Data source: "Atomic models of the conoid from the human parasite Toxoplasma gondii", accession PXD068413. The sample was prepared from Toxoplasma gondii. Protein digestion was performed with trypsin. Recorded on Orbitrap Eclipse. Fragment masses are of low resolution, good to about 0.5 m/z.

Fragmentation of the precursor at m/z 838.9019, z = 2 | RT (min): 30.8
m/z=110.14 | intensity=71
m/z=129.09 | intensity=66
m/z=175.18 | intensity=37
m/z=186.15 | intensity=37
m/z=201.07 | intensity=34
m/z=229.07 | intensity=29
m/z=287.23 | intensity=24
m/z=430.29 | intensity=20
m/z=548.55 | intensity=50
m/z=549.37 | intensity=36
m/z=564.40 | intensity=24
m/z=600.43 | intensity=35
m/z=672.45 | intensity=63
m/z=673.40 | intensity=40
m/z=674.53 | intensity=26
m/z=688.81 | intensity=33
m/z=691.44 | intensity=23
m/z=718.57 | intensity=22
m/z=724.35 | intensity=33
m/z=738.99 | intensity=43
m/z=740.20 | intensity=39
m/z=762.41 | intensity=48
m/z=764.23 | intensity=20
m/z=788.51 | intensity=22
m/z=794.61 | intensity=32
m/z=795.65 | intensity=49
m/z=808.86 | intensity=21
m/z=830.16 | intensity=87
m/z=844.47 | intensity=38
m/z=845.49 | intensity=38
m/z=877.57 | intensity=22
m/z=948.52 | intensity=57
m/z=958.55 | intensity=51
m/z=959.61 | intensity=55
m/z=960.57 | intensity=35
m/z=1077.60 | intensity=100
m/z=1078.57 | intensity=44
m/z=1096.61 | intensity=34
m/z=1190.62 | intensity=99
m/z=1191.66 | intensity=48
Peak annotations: {"175.18": "y1 +R", "762.41": "y6", "877.57": "y7 +D", "948.52": "y8 +A", "1077.60": "y9 +E", "1190.62": "y10 +L", "738.99": "y13²⁺ +TGK", "201.07": "b2 +EA", "600.43": "b6", "287.23": "y2-NH3", "430.29": "y7-H2O²⁺", "830.16": "p-H2O²⁺", "1078.57": "y9+i", "1191.66": "y10+i"}
Suggested sequence: EATGKLEADELESER
P(correct): 99%
Competing matches: -
Formula: C68H113N19O30
Intensity explained: 41%
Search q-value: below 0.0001
Observed mass: 1675.789 Da
Order taken from the database: E1-A2, T3-K5, E10-E14